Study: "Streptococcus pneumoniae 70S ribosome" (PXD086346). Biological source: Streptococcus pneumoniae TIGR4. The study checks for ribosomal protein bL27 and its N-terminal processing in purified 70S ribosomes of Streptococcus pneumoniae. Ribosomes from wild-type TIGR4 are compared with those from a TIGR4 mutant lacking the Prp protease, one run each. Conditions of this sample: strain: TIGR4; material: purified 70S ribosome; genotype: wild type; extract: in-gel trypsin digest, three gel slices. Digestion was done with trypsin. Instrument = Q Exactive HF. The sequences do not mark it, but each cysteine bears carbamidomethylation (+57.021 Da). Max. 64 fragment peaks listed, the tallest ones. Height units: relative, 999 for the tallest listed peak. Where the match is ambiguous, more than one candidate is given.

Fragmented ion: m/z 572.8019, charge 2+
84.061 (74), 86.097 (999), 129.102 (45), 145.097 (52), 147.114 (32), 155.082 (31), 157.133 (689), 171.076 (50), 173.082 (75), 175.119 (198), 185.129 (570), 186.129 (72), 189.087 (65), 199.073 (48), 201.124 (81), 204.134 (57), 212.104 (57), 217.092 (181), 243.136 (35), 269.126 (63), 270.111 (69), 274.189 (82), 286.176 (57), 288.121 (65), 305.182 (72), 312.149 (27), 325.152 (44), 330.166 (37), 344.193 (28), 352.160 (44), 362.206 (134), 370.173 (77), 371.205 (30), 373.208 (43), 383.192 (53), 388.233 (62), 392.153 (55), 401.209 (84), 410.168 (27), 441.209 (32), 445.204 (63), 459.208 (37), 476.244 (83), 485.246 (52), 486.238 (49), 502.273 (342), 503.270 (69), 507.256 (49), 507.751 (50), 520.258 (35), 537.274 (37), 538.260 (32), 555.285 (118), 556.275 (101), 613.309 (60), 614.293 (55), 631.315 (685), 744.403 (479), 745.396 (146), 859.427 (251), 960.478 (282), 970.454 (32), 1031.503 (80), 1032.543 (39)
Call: LATDIENNVR (very strong, 99%)
Modifications: none
Monoisotopic mass: 1143.5884 Da
Error: +0.7 ppm
Bonds covered: 9 of 9
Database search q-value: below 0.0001
Source protein: Cell division protein FtsX (ftsX, Q8DQH3)
Protein positions: 50-59
What each peak is: 86.097 (imm(L/I)), 157.133 (a2), 631.315 (y5), 185.129 (b2), 744.403 (y6), 502.273 (y4), 960.478 (y8), 859.427 (y7), 175.119 (y1), 401.209 (b4), 274.189 (y2), 1031.503 (y9), 270.111 (int(ATD-H2O)), 288.121 (int(ATD)), 388.233 (y3), 613.309 (y5-H2O), 286.176 (b3), 614.293 (y5-NH3), 383.192 (b4-H2O), 485.246 (y4-NH3), 507.751 (y9-NH3++), 507.256 (y9-H2O++), 373.208 (a4), 459.208 (int(TDIE)), 330.166 (int(TDI)), 243.136 (int(IE)), 371.205 (y3-NH3)